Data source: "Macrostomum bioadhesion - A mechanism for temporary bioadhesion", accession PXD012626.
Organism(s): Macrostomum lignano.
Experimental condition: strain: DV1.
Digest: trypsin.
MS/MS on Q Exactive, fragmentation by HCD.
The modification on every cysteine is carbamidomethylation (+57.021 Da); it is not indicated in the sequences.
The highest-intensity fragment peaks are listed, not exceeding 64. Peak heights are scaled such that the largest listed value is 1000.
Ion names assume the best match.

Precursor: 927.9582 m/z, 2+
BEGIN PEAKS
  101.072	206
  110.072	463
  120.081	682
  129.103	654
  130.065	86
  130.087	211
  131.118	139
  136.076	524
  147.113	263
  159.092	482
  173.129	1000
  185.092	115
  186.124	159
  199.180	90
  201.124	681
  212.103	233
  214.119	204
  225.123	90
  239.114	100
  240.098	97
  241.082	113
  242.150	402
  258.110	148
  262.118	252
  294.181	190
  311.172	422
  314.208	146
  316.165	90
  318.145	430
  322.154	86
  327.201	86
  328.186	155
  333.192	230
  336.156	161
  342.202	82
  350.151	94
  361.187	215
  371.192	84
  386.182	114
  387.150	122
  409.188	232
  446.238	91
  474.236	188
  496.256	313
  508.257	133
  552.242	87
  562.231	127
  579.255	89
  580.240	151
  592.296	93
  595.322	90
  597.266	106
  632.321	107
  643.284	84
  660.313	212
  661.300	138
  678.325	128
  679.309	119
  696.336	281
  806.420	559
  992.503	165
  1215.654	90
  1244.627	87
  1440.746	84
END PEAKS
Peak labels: {"y1": 147.113, "y2": 333.192, "y3": 496.256, "y4": 595.322, "y6": 806.420, "y7": 992.503, "b2": 201.124, "b3": 314.208, "y1-H2O": 129.103, "y1-NH3": 130.087, "y2-NH3": 316.165, "a2": 173.129, "int PNV": 311.172, "int LQE": 371.192, "int QEE": 387.150, "int PNVY": 474.236, "int PNVYW": 660.313, "immonium Q": 101.072, "immonium Y": 136.076, "immonium W": 159.092}
What it could be:
1. SILQEEYWPNVYWK (very strong, 99%)
Modified residues: none
Precursor mass error: +1.6 ppm
Share of listed intensity explained: 48%
Cleavages seen: 8 of 13
Protein: Sep15_SelM domain-containing protein (BOX15_Mlig003938g1, A0A267EP86)
Position in protein: 96-109
Protein's organism: Macrostomum lignano
Stretches of unproven order: S1-I2, Q4-Y7, P9-N10